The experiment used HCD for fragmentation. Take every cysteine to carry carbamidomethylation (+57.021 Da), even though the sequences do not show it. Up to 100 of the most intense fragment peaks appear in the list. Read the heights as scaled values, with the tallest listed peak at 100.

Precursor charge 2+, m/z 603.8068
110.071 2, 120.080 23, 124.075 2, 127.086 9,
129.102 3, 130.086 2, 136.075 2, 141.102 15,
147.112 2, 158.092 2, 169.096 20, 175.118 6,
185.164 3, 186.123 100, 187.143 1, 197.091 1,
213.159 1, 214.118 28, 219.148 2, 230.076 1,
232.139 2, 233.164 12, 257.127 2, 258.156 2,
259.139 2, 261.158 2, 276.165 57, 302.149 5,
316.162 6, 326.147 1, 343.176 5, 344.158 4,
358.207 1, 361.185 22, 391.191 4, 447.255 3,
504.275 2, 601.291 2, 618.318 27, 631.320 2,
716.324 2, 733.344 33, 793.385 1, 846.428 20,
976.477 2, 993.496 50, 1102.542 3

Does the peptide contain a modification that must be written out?
No modification to report.

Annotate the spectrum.
- y1, 175.118
- y2, 276.165
- y3, 391.191
- y4, 504.275
- y5, 618.318
- y6, 733.344
- y7, 846.428
- y8, 993.496
- b2, 214.118
- b3, 361.185
- y1-NH3, 158.092
- y2-H2O, 258.156
- y2-NH3, 259.139
- y5-NH3, 601.291
- y6-NH3, 716.324
- y8-NH3, 976.477
- b2-NH3, 197.091
- b3-H2O, 343.176
- b3-NH3, 344.158
- a2, 186.123
- int DN, 230.076
- int FI-CO, 233.164
- int FI, 261.158
- F immonium, 120.080

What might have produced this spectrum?
NVFIDNLDTR - near certain

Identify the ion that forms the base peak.
m/z 186.123 corresponds to a2, i.e. the first 2 residues (NV), charge 1+, minus CO.